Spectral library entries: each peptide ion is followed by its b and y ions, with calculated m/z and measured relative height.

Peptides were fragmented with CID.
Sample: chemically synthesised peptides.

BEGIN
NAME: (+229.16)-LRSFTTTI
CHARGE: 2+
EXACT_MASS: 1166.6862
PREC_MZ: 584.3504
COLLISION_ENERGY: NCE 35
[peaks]
233.15 : 110 [y2]
334.20 : 10 [y3]
343.25 : 20 [b1]
367.23 : 40 [b4^2+]
417.76 : 110 [b5^2+]
468.28 : 320 [b6^2+]
499.36 : 30 [b2]
518.80 : 999 [b7^2+]
733.46 : 60 [b4]
825.45 : 30 [y7]
834.50 : 70 [b5]
935.55 : 140 [b6]
1036.60 : 50 [b7]
END

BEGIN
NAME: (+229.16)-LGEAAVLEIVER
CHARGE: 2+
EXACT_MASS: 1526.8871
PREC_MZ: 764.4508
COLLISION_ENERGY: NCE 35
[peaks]
304.16 : 40 [y2]
343.25 : 320 [b1]
400.28 : 130 [b2]
403.23 : 40 [y3]
500.30 : 20 [y9^2+]
516.31 : 769 [y4]
529.32 : 699 [b3]
600.36 : 390 [b4]
645.36 : 110 [y5]
671.39 : 719 [b5]
758.44 : 90 [y6]
770.46 : 679 [b6]
857.51 : 280 [y7]
883.55 : 420 [b7]
928.55 : 340 [y8]
999.58 : 789 [y9]
1012.59 : 999 [b8]
1125.67 : 310 [b9]
1128.63 : 100 [y10]
1185.65 : 919 [y11]
1224.74 : 250 [b10]
1353.78 : 370 [b11]
END

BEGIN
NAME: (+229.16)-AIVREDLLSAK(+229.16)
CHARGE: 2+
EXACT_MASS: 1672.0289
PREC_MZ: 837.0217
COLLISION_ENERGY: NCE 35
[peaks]
301.21 : 60 [b1]
376.28 : 180 [y1]
414.29 : 80 [b2]
447.31 : 120 [y2]
457.27 : 30 [b6^2+]
513.36 : 80 [b3]
513.81 : 20 [b7^2+]
534.34 : 210 [y3]
580.85 : 20 [y8^2+]
613.87 : 20 [b9^2+]
630.38 : 30 [y9^2+]
647.43 : 110 [y4]
649.39 : 30 [b10^2+]
669.46 : 80 [b4]
686.92 : 70 [y10^2+]
760.51 : 999 [y5]
798.50 : 120 [b5]
875.54 : 120 [y6]
913.53 : 969 [b6]
1004.58 : 120 [y7]
1026.61 : 70 [b7]
1139.70 : 130 [b8]
1160.68 : 40 [y8]
1226.73 : 50 [b9]
1259.75 : 30 [y9]
1297.77 : 100 [b10]
1372.84 : 20 [y10]
END

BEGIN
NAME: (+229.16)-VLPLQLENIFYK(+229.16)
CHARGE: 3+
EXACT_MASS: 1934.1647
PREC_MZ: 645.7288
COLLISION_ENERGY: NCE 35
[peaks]
343.71 : 92 [y3^2+]
376.28 : 555 [y1]
400.25 : 19 [y4^2+]
442.32 : 55 [b2]
457.27 : 111 [y5^2+]
521.79 : 55 [y6^2+]
539.38 : 666 [b3]
578.33 : 55 [y7^2+]
686.41 : 999 [y3]
780.52 : 333 [b5]
799.49 : 55 [y4]
803.97 : 37 [y11^2+]
893.60 : 37 [b6]
913.53 : 55 [y5]
1022.64 : 19 [b7]
1042.58 : 19 [y6]
1136.69 : 55 [b8]
END